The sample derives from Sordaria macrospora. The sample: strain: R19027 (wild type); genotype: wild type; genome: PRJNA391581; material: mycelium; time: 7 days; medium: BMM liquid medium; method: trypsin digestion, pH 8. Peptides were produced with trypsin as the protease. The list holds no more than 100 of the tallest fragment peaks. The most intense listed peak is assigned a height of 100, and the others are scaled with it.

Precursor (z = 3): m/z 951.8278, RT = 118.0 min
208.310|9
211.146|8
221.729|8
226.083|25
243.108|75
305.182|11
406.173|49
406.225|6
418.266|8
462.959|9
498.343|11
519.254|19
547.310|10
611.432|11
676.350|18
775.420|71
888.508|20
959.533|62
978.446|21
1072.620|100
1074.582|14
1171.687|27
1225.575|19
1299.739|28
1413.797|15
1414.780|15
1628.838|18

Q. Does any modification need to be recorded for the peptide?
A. No, none to report.

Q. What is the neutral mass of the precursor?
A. From (m/z − 1.00728) × 3 we get 2852.462 Da.

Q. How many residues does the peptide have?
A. The peptide is 26 residues long.

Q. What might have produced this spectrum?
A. NQYLSTASFNVSQNQVLAIVEELTGK [0.99]

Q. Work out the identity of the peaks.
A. 226.083 (b2-NH3) | 243.108 (b2) | 305.182 (y3) | 406.173 (b3) | 418.266 (y4) | 519.254 (b4) | 547.310 (y5) | 676.350 (y6) | 775.420 (y7) | 888.508 (y8) | 959.533 (y9) | 1072.620 (y10) | 1171.687 (y11) | 1225.575 (b11) | 1299.739 (y12) | 1413.797 (y13)

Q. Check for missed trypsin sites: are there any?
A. The peptide contains none.

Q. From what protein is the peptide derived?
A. NmrA-like domain-containing protein (SMACR_07474, A0A8S8ZJ84), residues 206 to 231.

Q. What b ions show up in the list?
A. b2, b3, b4 and b11.